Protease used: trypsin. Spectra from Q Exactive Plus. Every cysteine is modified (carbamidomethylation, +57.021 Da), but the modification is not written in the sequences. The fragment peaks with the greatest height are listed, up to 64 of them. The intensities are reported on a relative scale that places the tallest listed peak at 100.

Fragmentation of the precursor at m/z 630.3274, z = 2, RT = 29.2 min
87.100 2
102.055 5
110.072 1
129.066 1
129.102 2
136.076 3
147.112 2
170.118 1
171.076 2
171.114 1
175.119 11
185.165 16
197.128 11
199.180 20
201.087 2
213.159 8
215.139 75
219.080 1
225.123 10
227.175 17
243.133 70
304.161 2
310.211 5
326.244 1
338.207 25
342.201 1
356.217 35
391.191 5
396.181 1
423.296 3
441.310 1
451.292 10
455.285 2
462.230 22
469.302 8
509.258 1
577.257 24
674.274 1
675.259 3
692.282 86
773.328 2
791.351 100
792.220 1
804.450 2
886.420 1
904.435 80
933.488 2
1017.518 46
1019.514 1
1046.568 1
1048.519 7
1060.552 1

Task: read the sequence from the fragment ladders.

Precursor: m/z 630.3274; charge: 2+; neutral mass: 1258.640 Da.

Series: y; read from: C-terminus; start: water plus a proton (19.018):
y1 175.119: +156.101 = R
y2 304.161: +129.042 = E
y3 391.191: +87.030 = S
y4 462.230: +71.039 = A
y5 577.257: +115.027 = D
y6 692.282: +115.025 = D
y7 791.351: +99.069 = V
y8 904.435: +113.084 = L/I
y9 1017.518: +113.083 = L/I
Taking the last y ion from MH+ leaves 242.13 = a gap that may be E + L/I, or K + N (this step gives no order)

b series read N-terminus first; origin at a proton (1.007):
b2 243.133: +242.126 = a gap that may be E + L/I, or K + N (this step gives no order)
b3 356.217: +113.084 = L/I
b4 469.302: +113.085 = L/I

Sequence with mass gaps: <242.126>LLVDDASER. Any L could be I.

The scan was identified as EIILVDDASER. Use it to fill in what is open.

242.126 = EI (calculated 242.127)
The peptide's calculated mass is 1258.640 Da.

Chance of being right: 0.99
Peak identities: [(175.119, "y_1"), (304.161, "y_2"), (391.191, "y_3"), (462.230, "y_4"), (577.257, "y_5"), (692.282, "y_6"), (791.351, "y_7"), (396.181, "y_7++"), (904.435, "y_8"), (1017.518, "y_9"), (509.258, "y_9++"), (243.133, "b_2"), (356.217, "b_3"), (469.302, "b_4"), (674.274, "y_6-H2O"), (675.259, "y_6-NH3"), (886.420, "y_8-H2O"), (225.123, "b_2-H2O"), (338.207, "b_3-H2O"), (451.292, "b_4-H2O"), (102.055, "a_1"), (215.139, "a_2"), (185.165, "internal LV-CO"), (199.180, "internal II-CO"), (213.159, "internal LV"), (227.175, "internal II"), (326.244, "internal ILV")]